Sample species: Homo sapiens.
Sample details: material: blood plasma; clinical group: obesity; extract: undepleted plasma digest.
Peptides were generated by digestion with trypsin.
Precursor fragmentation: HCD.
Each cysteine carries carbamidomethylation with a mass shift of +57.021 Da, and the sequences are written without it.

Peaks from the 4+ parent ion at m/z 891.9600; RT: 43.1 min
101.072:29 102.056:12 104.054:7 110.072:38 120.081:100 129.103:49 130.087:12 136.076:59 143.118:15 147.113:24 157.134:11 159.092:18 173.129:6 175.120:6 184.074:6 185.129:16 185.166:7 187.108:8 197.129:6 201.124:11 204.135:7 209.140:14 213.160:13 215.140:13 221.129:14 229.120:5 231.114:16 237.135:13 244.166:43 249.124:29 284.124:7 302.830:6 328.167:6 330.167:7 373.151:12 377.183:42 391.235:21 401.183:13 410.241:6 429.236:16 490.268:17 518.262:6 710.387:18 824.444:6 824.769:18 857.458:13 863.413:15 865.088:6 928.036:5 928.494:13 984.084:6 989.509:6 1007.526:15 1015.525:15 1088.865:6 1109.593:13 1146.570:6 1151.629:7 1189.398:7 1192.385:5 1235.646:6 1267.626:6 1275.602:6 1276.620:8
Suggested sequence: TFQIPGYTVPVVNVEVSPFTIEMSAFGYVFPK via the M+1 peak
Probability: 0.70
Close rivals: TFQIPGYTVPVVN(+0.98)VEVSPFTIEMSAFGYVFPK (0.20)
Deamidation and a 13C precursor both add about 1 Da.
Source protein: Apolipoprotein B-100 (APOB, P04114)
Position in protein: 3245-3276
Species: Homo sapiens
Observed mass: 3563.811 Da (M+1 peak)
Fragment assignments, assuming the first: y1 at 147.113, y2 at 244.166, y3 at 391.235, y6 at 710.387, y7 at 857.458, y7 2+ at 429.236, y8 at 928.494, y9 at 1015.525, y10 at 1146.570, y11 at 1275.602, b2 at 249.124, b3 at 377.183, b4 at 490.268, b9 at 1007.526, y1-H2O at 129.103, y1-NH3 at 130.087, b2-H2O at 231.114, b9-H2O at 989.509, a2 at 221.129, int. TV-CO at 173.129, int. VS at 187.108, int. VP at 197.129, int. TV at 201.124, int. TI at 215.140, int. VE at 229.120, int. PVVN at 410.241, int. PGYTV at 518.262, imm. Q at 101.072, imm. E at 102.056, imm. M at 104.054, imm. F at 120.081, imm. Y at 136.076